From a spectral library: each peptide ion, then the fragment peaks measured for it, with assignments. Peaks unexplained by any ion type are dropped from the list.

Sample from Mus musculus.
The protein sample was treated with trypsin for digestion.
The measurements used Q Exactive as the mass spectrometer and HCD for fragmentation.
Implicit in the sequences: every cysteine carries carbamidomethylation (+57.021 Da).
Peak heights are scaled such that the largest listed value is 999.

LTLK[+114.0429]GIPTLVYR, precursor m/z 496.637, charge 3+
143.118	98	internal-GI-CO
171.113	249	internal-GI
175.119	186	y1
181.097	100	internal-PT-H2O
187.144	363	a2
197.128	86	b2-H2O
199.107	168	internal-PT
215.139	293	b2
300.168	85	internal-K[+114.0429]G
310.213	101	b3-H2O
321.157	96	y2-NH3
338.182	193	y2
356.230	65	internal-LK[+114.0429]
374.721	686	y6 2+
413.250	335	internal-LK[+114.0429]G
437.251	417	y3
526.335	123	internal-LK[+114.0429]GI
550.334	556	y4
627.381	148	b5
651.382	624	y5
730.425	336	y6-H2O
740.464	144	b6
748.435	999	y6
900.532	111	y8-H2O
918.548	82	y8
Est. probability: 0.99

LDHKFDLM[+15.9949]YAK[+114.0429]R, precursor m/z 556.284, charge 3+
120.081	339	F immonium
136.075	549	Y immonium
175.119	235	y1
201.123	217	a2
229.118	203	b2
417.256	184	y2
426.220	198	b7-H2O 2+
435.226	113	b7 2+
480.246	90	y10 3+
488.293	581	y3
534.950	200	precursor-CH4SO 3+
651.357	999	y4
756.364	102	b6
Est. probability: 0.99